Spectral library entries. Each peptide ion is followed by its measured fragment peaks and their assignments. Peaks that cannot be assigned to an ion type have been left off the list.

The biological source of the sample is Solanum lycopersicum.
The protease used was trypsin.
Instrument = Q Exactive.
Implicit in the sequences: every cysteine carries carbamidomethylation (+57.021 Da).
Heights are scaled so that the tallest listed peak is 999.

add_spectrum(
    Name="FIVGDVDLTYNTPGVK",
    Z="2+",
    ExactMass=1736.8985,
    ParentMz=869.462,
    ms2=[(120.081, 657, "F immonium"), (129.102, 141, "y1-H2O+"), (136.076, 112, "Y immonium"), (147.113, 103, "y1+"), (233.165, 999, "a2+"), (261.161, 565, "b2+"), (272.125, 312, "VGD internal"), (400.258, 666, "y4+"), (615.345, 92, "y6+"), (778.409, 161, "y7+"), (879.461, 276, "y8+"), (992.539, 291, "y9+"), (1107.558, 465, "y10+"), (1378.698, 294, "y13+"), (1477.763, 293, "y14+")]
)
Estimated confidence: very likely, 90%